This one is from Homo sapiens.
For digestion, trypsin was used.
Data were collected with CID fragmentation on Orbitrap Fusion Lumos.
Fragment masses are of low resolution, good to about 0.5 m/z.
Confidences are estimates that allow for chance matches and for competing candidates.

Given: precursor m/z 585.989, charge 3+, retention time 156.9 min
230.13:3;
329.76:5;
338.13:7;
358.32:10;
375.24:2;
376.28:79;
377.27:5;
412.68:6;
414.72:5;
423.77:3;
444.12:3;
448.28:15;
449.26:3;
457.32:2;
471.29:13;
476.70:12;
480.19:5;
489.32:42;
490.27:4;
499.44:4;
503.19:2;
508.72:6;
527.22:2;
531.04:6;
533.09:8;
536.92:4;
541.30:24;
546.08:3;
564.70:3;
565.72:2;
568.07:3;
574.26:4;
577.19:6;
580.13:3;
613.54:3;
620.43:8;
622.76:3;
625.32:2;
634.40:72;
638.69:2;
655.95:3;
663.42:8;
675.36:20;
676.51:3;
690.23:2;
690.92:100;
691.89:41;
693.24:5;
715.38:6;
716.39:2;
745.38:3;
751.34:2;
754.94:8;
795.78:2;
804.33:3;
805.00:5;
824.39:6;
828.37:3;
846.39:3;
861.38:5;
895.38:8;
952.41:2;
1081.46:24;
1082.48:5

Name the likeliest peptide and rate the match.
[TMT6plex]-TSFQMAGEWLK[TMT6plex], firm, 99%

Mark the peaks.
358.32 y1-H2O | 376.28 y1 | 377.27 y1 M+1 | 412.68 b5++ | 448.28 b6++ | 471.29 y2-H2O | 476.70 b7++ | 489.32 y2 | 490.27 y2 M+1 | 541.30 b8++ | 634.40 b9++ | 675.36 y3 | 676.51 y3 M+1 | 690.92 b10++ | 693.24 b4 | 824.39 b5 | 861.38 y5 | 895.38 b6 | 952.41 b7 | 1081.46 b8 | 1082.48 b8 M+1

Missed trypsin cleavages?
No missed cleavages.

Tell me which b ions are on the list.
b4, b5, b6, b7, b8, b9 and b10.